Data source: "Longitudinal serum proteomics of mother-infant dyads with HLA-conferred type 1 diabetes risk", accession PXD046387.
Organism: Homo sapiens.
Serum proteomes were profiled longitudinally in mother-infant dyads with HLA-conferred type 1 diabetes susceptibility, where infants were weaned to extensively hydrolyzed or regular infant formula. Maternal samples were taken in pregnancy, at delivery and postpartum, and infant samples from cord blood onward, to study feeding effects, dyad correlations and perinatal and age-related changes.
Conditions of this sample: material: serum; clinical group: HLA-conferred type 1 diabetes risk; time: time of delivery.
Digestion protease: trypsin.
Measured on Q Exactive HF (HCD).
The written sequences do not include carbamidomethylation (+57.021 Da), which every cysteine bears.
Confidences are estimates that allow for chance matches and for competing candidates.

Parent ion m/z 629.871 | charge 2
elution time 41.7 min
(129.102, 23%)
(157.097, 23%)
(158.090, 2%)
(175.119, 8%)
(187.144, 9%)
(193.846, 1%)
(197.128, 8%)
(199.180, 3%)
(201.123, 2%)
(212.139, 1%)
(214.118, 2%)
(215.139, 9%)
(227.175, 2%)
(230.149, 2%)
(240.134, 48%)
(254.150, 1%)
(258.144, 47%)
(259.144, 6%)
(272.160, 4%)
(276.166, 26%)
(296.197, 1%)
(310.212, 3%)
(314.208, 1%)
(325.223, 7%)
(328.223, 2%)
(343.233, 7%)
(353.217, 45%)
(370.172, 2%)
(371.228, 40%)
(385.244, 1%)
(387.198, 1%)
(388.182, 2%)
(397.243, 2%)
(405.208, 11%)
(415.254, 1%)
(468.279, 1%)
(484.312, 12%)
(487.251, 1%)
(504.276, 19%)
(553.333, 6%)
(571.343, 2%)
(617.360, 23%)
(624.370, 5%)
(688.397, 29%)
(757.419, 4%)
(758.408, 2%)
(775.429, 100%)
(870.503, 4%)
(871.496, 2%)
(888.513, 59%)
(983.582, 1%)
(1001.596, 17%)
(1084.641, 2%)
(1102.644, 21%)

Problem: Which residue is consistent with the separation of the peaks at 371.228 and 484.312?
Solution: Between the peaks lies a gap of 113.084, matching leucine or isoleucine (L/I), for which the residue mass is 113.084.

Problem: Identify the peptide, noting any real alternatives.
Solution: [+43.0058]-ITLLSALVETR, 90%

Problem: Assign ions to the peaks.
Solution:
| m/z | ion |
|---|---|
| 129.10 | a1 |
| 157.10 | b1 |
| 158.09 | y1-NH3 |
| 175.12 | y1 |
| 187.14 | internal TL-CO |
| 197.13 | internal TL-H2O |
| 199.18 | internal LL-CO |
| 201.12 | internal LS |
| 215.14 | internal TL |
| 227.18 | internal LL |
| 230.15 | a2 |
| 240.13 | b2-H2O |
| 254.15 | internal LSA-H2O |
| 258.14 | b2 |
| 272.16 | internal LSA |
| 276.17 | y2 |
| 296.20 | internal LLS-H2O |
| 310.21 | internal TLL-H2O |
| 314.21 | internal LLS |
| 328.22 | internal TLL |
| 343.23 | a3 |
| 353.22 | b3-H2O |
| 371.23 | b3 |
| 385.24 | internal LLSA |
| 387.20 | y3-H2O |
| 388.18 | y3-NH3 |
| 405.21 | y3 |
| 415.25 | internal TLLS |
| 484.31 | b4 |
| 487.25 | y4-NH3 |
| 504.28 | y4 |
| 553.33 | b5-H2O |
| 571.34 | b5 |
| 617.36 | y5 |
| 624.37 | b6-H2O |
| 688.40 | y6 |
| 757.42 | y7-H2O |
| 758.41 | y7-NH3 |
| 775.43 | y7 |
| 870.50 | y8-H2O |
| 888.51 | y8 |
| 983.58 | b9 |
| 1001.60 | y9 |
| 1102.64 | y10 |

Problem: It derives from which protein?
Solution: Alpha-1-antichymotrypsin (SERPINA3, P01011), residues 380 to 390.

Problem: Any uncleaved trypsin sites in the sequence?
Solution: No, none.

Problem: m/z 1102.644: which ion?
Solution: That's y10 at m/z 1102.644, in other words the last 10 residues (TLLSALVETR), charge 1+.